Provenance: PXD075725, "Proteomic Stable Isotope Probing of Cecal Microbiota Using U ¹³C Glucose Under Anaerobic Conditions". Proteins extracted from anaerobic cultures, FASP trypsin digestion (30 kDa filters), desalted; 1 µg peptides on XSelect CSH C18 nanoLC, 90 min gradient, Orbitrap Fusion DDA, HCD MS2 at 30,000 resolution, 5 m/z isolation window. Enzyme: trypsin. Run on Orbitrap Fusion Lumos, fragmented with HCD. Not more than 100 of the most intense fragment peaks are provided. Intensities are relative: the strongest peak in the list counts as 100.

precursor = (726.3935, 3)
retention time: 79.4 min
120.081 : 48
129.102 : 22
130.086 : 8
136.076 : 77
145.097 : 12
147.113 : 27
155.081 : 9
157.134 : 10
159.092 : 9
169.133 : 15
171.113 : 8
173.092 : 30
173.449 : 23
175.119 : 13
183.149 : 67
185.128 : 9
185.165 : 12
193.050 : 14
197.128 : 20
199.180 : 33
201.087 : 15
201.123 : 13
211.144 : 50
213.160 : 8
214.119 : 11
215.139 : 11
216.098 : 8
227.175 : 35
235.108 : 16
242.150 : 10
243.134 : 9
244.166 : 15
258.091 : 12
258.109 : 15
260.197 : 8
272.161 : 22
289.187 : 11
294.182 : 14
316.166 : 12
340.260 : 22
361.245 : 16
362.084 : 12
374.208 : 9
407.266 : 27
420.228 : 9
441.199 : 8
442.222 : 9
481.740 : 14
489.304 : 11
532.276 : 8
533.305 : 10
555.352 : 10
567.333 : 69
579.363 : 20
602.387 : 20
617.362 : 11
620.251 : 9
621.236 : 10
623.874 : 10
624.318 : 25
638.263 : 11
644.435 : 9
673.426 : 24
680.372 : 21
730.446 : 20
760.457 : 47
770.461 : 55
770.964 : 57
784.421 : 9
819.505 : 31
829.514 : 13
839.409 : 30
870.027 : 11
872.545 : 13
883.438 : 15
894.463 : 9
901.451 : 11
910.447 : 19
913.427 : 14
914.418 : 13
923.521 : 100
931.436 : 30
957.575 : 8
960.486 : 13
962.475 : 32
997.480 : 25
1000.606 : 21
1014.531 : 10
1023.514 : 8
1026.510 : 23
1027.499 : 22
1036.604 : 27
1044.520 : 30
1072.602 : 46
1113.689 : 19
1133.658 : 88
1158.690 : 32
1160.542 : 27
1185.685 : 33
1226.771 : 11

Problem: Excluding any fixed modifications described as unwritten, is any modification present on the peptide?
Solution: None.

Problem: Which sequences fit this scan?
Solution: {"GSMFNTPPVLPIYSALQTLK": 0.99}

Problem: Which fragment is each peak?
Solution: 147.113 = y1, 260.197 = y2, 361.245 = y3, 489.304 = y4, 602.387 = y5, 673.426 = y6, 760.457 = y7, 923.521 = y8, 1036.604 = y9, 1133.658 = y10, 567.333 = y10++, 623.874 = y11++, 770.461 = y14++, 638.263 = b6, 931.436 = b9, 1044.520 = b10, 129.102 = y1-H2O, 130.086 = y1-NH3, 258.091 = b3-H2O, 620.251 = b6-H2O, 621.236 = b6-NH3, 913.427 = b9-H2O, 1026.510 = b10-H2O, 1027.499 = b10-NH3, 272.161 = internal SAL, 294.182 = internal PPV, 374.208 = internal PIY, 407.266 = internal PPVL, 532.276 = internal PIYSA, 120.081 = Imm-F, 136.076 = Imm-Y, 770.964 = y14++ M+1

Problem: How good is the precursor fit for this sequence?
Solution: The theoretical m/z is 726.3940, which gives an error of -0.7 ppm.

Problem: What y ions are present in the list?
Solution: y1, y2, y3, y4, y5, y6, y7, y8, y9, y10, y11 and y14.